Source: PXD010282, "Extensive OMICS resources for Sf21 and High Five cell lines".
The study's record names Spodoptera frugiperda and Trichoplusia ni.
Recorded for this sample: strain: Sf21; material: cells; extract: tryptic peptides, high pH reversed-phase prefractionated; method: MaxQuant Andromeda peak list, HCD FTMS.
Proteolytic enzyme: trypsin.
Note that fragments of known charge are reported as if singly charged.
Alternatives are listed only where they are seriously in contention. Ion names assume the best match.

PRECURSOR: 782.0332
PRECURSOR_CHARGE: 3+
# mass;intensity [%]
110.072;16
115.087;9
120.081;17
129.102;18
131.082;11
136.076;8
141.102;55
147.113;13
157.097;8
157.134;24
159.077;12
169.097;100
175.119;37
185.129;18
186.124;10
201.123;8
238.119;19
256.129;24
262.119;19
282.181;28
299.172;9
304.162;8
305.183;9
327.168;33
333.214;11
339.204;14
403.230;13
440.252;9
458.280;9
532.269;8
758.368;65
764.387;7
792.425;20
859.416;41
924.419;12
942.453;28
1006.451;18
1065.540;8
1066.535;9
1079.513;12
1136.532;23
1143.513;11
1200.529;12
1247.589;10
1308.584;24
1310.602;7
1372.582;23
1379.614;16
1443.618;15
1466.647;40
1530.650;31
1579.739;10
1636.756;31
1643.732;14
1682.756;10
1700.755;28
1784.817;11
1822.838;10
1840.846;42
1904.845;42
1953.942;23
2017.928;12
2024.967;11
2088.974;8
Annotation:
175.119: y1
304.162: y2
403.230: y3
532.269: y4
758.368: y6
859.416: y7
1006.451: y8
1143.513: y9
1200.529: y10
1372.582: y12
1443.618: y13
1530.650: y14
1643.732: y15
1700.755: y16
924.419: y17(2+)
1904.845: y18
2017.928: y19
2088.974: y20
159.077: b2
256.129: b3
327.168: b4
440.252: b5
942.453: y8-64
1079.513: y9-64
1136.532: y10-64
1308.584: y12-64
1379.614: y13-64
1466.647: y14-64
1579.739: y15-64
1636.756: y16-64
1682.756: y16-18
1840.846: y18-64
1953.942: y19-64
2024.967: y20-64
238.119: b3-18
131.082: a2
299.172: a4
141.102: int(PA-28)
157.134: int(AL-28)
169.097: int(PA)
185.129: int(AL)
201.123: int(LS)
262.119: int(GFG)
282.181: int(PAL)
339.204: int(PALG)
110.072: imm H
120.081: imm F
Sequence: ASPALGFGLSAGDGHM(ox)TPEEVER 99%
Modified residues: oxidation on M16
Calculated monoisotopic mass: 2343.0801 Da
Error: -1.0 ppm
Bonds covered: 19 of 22
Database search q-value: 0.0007
Stretches of unproven order: A1-S2, G12-D13, P18-E19